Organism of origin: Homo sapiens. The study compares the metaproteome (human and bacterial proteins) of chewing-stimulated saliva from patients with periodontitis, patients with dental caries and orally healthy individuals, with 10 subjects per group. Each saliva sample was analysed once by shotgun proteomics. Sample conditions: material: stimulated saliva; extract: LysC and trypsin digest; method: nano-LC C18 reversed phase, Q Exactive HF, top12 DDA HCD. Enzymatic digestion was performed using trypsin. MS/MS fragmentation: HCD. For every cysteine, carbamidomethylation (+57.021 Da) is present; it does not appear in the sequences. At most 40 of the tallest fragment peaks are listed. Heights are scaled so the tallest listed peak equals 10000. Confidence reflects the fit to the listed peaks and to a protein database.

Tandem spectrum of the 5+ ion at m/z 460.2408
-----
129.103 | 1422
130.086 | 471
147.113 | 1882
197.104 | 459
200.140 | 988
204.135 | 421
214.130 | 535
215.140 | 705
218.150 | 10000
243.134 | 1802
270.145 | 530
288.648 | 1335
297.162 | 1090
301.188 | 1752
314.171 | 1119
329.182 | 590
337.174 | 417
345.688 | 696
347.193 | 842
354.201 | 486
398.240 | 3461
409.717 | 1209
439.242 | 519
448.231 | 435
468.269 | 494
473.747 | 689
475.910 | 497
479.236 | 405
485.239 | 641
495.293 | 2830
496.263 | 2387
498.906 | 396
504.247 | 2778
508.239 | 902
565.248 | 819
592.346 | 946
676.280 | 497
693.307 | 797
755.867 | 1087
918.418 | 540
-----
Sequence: GRPQGPPQQGGHQQGPPPPPPGK isolated at M+1 (0.90)
PTMs: none
Chemical formula: C100H154N34O29
Share of listed intensity explained: 56%
From protein: Salivary acidic proline-rich phosphoprotein 1/2 (PRH1, P02810)
Protein positions: 123-145
Observed mass: 2296.168 Da (M+1 peak)
Order not fixed by the main ion series: G1-R2, P3-Q4, G10-Q14
What each peak is:
129.103: y(1)-H2O
130.086: y(1)-NH3
147.113: y(1)
197.104: b(2)-NH3
204.135: y(2)
214.130: b(2)
288.648: b(6)-NH3^2
297.162: b(6)^2
301.188: y(3)
337.174: b(7)-NH3^2
345.688: b(7)^2
398.240: y(4)
409.717: b(8)^2
439.242: b(4)
468.269: a(5)
473.747: b(9)^2
479.236: b(5)-NH3
485.239: b(14)^3
495.293: y(5)
496.263: b(5)
504.247: b(15)^3
592.346: y(6)
755.867: b(15)^2